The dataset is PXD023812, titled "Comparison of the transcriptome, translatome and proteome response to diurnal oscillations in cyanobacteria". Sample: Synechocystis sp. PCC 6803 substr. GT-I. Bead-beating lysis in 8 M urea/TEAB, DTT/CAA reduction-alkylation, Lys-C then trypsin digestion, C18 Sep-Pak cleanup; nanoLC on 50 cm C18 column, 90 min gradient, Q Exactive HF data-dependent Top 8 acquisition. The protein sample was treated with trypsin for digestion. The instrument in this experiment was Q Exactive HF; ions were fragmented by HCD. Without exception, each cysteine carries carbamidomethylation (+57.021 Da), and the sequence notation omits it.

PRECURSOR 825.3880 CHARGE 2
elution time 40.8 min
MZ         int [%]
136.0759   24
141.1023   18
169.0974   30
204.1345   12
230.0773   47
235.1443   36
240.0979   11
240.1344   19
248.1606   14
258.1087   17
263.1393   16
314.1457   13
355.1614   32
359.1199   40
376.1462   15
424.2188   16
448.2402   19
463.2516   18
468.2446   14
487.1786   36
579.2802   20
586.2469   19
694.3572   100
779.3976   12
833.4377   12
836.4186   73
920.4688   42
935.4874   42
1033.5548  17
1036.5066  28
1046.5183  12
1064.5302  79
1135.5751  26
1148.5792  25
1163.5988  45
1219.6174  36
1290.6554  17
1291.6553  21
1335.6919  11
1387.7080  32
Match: NDEQVEVGSIMAETK
Conf.: near certain
Could also be: none found
Elemental formula: C67H112N18O28S
Calculated monoisotopic mass: 1648.7614 Da
Precursor mass error: +0.0 ppm
Bond coverage: 10 of 14
Protein: DNA-directed RNA polymerase subunit beta' (rpoC2, P73334)
Residues: 493-507
Precursor neutral mass: 1648.761 Da
Order not shown by the fragments: N1-D2, S9-I10, A12-E13, T14-K15
Explained peaks: {"y2": 248.1606, "y4": 448.2402, "y5": 579.2802, "y7": 779.3976, "y8": 836.4186, "y9": 935.4874, "y9++": 468.2446, "y10": 1064.5302, "y11": 1163.5988, "y12": 1291.6553, "b2": 230.0773, "b3": 359.1199, "b4": 487.1786, "b5": 586.2469, "y10-H2O": 1046.5183, "internal EQ-H2O": 240.0979, "internal EQ": 258.1087}